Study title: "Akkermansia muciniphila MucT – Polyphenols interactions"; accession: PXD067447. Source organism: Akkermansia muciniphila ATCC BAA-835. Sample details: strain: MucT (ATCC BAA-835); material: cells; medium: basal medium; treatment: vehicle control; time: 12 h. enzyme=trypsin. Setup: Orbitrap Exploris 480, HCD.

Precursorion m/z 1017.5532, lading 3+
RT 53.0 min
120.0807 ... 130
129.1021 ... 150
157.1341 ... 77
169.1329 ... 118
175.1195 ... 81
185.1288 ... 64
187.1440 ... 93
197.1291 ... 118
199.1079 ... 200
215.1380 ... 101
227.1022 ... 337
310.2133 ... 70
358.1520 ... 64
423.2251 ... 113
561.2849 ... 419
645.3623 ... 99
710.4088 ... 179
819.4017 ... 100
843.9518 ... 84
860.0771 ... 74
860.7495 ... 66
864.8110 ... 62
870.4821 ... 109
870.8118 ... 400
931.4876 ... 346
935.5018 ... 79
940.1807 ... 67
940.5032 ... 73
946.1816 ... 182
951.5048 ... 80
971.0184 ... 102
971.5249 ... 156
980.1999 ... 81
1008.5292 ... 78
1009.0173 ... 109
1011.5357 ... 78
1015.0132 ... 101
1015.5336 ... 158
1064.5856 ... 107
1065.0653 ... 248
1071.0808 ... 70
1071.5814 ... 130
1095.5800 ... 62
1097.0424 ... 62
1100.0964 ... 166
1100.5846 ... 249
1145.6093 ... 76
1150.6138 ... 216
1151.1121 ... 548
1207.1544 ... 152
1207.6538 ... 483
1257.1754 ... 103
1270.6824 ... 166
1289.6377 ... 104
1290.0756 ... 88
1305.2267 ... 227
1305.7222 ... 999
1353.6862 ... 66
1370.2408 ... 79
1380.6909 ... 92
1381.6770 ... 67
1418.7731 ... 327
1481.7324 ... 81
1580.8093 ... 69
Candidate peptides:
1. LTPEPVLTAVQVDQ[Deamidated]LRTESLVDDILER [0.55]
2. LTPEPVLTAVQ[Deamidated]VDQLRTESLVDDILER [0.30]
3. other [0.15]
Precursor neutral mass: 3049.638 Da
Marked peaks (best match): 1305.7222 (y23^2+), 1151.1121 (y20^2+), 1207.6538 (y21^2+), 1418.7731 (y25^2+), 1100.5846 (y19^2+), 1065.0653 (y18^2+), 199.1079 (internal TP), 946.1816 (y25^3+), 1015.5336 (y17^2+), 197.1291 (b2-H2O), 423.2251 (b4-H2O), 1257.1754 (y22^2+), 215.1380 (b2), 645.3623 (y5), 187.1440 (a2), 175.1195 (y1), 951.5048 (y16^2+), 1370.2408 (y24^2+), 1011.5357 (p-H2O^3+), 310.2133 (internal PVL)